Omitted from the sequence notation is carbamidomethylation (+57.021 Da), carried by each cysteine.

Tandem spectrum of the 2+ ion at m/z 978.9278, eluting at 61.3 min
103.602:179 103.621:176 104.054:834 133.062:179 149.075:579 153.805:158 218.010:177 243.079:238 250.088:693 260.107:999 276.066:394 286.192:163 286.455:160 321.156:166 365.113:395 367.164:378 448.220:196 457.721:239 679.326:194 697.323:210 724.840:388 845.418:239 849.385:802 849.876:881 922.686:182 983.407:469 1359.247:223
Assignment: MQPGPDGKYPYTGSIDCA
Chance of being right: 0.60
Annotation:
- y2, 250.09
- y3, 365.11
- y9, 983.41
- y16++, 849.39
- b2, 260.11
- b2-NH3, 243.08
- int(DC), 276.07
- int(PGPD), 367.16
- immonium M, 104.05

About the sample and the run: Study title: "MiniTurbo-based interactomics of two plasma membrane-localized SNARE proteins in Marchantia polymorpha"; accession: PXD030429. Sampled organism(s): Marchantia polymorpha. The proteins were cleaved with trypsin. Note that the data were acquired on Q Exactive with HCD fragmentation.